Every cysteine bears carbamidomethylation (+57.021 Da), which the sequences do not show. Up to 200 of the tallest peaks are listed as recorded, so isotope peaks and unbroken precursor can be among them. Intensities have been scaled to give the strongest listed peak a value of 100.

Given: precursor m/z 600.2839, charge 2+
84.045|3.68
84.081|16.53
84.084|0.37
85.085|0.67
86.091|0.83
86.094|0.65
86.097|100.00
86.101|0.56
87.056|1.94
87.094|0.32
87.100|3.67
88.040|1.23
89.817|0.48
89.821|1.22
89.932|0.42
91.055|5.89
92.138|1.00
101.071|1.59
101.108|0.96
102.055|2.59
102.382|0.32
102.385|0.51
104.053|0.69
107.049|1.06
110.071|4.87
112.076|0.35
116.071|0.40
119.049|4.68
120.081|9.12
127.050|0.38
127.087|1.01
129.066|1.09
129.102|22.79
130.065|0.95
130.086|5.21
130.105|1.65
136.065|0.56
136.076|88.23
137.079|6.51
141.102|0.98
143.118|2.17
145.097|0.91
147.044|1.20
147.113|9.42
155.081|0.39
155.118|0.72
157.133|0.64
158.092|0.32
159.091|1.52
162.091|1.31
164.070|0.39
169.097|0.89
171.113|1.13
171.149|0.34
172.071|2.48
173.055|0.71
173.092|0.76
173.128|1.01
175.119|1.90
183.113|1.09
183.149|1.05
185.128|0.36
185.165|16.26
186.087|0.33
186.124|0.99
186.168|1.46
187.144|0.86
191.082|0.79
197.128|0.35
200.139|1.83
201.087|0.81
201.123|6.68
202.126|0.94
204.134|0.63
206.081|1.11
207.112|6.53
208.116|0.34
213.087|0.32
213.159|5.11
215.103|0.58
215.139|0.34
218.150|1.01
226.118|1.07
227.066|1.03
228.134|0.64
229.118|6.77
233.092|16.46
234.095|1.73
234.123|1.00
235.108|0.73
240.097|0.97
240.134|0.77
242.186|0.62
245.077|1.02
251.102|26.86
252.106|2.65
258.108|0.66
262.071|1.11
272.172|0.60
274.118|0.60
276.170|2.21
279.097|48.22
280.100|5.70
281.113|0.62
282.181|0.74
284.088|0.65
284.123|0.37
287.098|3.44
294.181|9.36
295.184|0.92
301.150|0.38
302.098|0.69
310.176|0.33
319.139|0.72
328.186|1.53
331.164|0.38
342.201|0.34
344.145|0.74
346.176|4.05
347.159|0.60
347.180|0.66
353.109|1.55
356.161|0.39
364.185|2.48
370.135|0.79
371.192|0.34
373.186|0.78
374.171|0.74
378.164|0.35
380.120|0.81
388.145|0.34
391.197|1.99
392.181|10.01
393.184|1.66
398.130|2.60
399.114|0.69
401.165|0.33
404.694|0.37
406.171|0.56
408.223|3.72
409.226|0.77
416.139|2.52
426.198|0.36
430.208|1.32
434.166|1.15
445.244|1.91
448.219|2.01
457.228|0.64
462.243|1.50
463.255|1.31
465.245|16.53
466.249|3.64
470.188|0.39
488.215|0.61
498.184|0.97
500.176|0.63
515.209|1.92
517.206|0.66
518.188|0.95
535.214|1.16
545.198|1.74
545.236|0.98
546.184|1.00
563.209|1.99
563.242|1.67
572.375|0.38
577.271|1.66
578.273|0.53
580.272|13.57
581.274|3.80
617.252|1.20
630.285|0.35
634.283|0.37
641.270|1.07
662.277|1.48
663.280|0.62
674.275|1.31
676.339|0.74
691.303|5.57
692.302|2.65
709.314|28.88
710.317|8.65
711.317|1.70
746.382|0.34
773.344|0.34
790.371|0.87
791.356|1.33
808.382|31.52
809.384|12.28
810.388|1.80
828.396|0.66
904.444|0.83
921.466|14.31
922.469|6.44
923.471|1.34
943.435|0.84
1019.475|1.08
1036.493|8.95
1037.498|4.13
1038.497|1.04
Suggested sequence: YDIVEDGNFK
Conf.: confident, 99%
Runners-up: none
Modifications: none
Formula: C54H78N12O19
Share of listed intensity explained: 81%
Backbone bonds with an ion: 9 of 9
Protein's organism: Roseburia intestinalis
Measured neutral mass: 1198.553 Da
Labelled peaks:
84.045  immonium E-H2O
84.081  immonium K-NH3
85.085  immonium K-NH3 M+1
86.097  immonium L/I
87.056  immonium N
88.040  immonium D
101.108  immonium K
102.055  immonium E
120.081  immonium F
129.102  y(1)-H2O
130.086  y(1)-NH3
130.105  y(1)-H2O M+1
136.076  immonium Y
137.079  immonium Y M+1
147.113  y(1)
172.071  GN internal
173.055  DG internal
185.165  IV-CO internal
186.168  IV-CO internal M+1
201.123  DI-CO internal
202.126  DI-CO internal M+1
213.159  IV internal
227.066  ED-H2O internal
229.118  DI internal
245.077  ED internal
251.102  a(2)
252.106  a(2) M+1
276.170  y(2)-H2O
279.097  b(2)
280.100  b(2) M+1
284.088  EDG-H2O internal
287.098  DGN internal
294.181  y(2)
295.184  y(2) M+1
302.098  EDG internal
319.139  GNF internal
328.186  DIV internal
342.201  IVE internal
344.145  VED internal
364.185  a(3)
374.171  b(3)-H2O
391.197  y(3)-NH3
392.181  b(3)
393.184  b(3) M+1
401.165  VEDG internal
404.694  y(7)²⁺
408.223  y(3)
409.226  y(3) M+1
416.139  EDGN internal
434.166  DGNF internal
448.219  y(4)-NH3
457.228  DIVE internal
465.245  y(4)
466.249  y(4) M+1
563.242  y(5)-NH3
580.272  y(5)
581.274  y(5) M+1
691.303  y(6)-H2O
692.302  y(6)-H2O M+1
709.314  y(6)
710.317  y(6) M+1
711.317  y(6) M+2
790.371  y(7)-H2O
791.356  y(7)-NH3
808.382  y(7)
809.384  y(7) M+1
810.388  y(7) M+2
904.444  y(8)-NH3
921.466  y(8)
922.469  y(8) M+1
923.471  y(8) M+2
1019.475  y(9)-NH3
1036.493  y(9)
1037.498  y(9) M+1
1038.497  y(9) M+2

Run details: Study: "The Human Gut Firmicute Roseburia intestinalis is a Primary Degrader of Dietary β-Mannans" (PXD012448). Sample from Roseburia intestinalis L1-82. Experimental condition: strain: L1-82; genome: PRJNA30005; medium: YCFA with 0.5% glucose; time: mid-exponential phase. The peptides come from proteins digested with trypsin. Data were collected with HCD fragmentation on Q Exactive.